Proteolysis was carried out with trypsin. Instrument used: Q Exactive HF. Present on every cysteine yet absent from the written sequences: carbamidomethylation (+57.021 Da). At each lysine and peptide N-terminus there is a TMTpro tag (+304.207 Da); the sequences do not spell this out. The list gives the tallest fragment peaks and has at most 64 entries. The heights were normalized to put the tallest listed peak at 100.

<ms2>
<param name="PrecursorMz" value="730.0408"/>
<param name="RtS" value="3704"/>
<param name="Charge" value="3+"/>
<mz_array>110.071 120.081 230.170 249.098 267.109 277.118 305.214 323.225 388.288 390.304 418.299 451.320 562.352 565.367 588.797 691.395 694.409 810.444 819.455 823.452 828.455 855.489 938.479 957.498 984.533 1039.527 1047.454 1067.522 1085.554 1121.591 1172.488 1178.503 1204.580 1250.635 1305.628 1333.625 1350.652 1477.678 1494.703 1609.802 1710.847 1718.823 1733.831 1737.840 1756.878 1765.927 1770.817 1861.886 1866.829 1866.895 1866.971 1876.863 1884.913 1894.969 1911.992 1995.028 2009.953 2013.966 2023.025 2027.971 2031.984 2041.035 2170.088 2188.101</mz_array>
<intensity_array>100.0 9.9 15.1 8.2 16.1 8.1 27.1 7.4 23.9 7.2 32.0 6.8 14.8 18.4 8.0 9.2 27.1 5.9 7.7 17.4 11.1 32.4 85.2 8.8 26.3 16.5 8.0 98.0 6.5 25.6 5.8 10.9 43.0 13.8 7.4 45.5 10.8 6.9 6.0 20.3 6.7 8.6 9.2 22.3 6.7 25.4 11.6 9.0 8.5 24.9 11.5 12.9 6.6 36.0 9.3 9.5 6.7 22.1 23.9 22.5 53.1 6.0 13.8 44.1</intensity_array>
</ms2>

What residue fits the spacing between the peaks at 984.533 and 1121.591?
With a residue mass of 137.059, histidine (H) matches the gap of 137.058.

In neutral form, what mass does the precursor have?
Taking the proton mass 1.00728 off the m/z and then multiplying by 3 gives 2187.101 Da.

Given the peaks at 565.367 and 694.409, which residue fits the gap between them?
Spacing 129.042 -> glutamate (E), residue mass 129.043.

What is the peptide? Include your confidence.
LFEEDEHEKEQF, 0.99

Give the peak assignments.
110.071 = immonium H, 120.081 = immonium F, 249.098 = int. EH-H2O, 267.109 = int. EH, 277.118 = y2-NH3+, 305.214 = tag ion, 390.304 = a1+, 418.299 = b1+, 562.352 = int. EK, 565.367 = b2+, 691.395 = int. EKE, 694.409 = b3+, 819.455 = int. EKEQ, 823.452 = b4+, 828.455 = int. EHEK, 855.489 = y4+, 938.479 = b5+, 984.533 = y5+, 1039.527 = a6+, 1067.522 = b6+, 1121.591 = y6+, 1204.580 = b7+, 1250.635 = y7+, 1305.628 = a8+, 1333.625 = b8+, 1477.678 = y9-NH3+, 1494.703 = y9+, 1765.927 = b9+, 1770.817 = y11+, 1866.971 = a10+, 1894.969 = b10+, 1995.028 = a11+, 2023.025 = b11+, 2188.101 = precursor+

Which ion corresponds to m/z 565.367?
The ion observed at m/z 565.367 is b2+. It represents the first 2 residues (LF), charge 1+.

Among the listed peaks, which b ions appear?
b1, b2, b3, b4, b5, b6, b7, b8, b9, b10 and b11.

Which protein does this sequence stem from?
A-kinase anchor protein 2 (Akap2, Q5U301), residues 193 to 204 (shared; other genes: 2).